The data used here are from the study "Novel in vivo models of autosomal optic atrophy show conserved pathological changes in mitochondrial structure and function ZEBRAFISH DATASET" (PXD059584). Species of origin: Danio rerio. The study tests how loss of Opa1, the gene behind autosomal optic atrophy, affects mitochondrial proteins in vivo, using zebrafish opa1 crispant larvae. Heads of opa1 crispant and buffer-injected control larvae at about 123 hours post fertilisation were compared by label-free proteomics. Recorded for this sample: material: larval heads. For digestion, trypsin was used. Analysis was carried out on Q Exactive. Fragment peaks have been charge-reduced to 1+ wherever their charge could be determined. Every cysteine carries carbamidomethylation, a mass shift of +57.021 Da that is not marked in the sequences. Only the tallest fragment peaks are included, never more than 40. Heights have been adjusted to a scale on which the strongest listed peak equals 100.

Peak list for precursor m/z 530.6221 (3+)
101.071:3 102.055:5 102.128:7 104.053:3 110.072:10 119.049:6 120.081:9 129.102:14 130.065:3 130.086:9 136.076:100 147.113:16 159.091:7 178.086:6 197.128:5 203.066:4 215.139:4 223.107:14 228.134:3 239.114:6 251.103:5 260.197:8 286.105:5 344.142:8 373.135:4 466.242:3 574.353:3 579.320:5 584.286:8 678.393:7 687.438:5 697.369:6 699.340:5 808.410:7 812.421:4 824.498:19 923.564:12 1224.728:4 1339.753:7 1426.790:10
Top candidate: YSDSTLVHINTVIK, confident, 99%
Mods: none | Matched intensity: 69% | Species: Danio rerio
Ion assignments: 110.072 = immonium H, 129.102 = y1-H2O, 130.086 = y1-NH3, 136.076 = immonium Y, 147.113 = y1, 197.128 = TL-H2O internal, 203.066 = SD internal, 215.139 = TL internal, 223.107 = a2, 228.134 = IN internal, 251.103 = b2, 260.197 = y2, 466.242 = HINT internal, 574.353 = y5, 687.438 = y6, 824.498 = y7, 923.564 = y8, 1224.728 = y11, 1339.753 = y12, 1426.790 = y13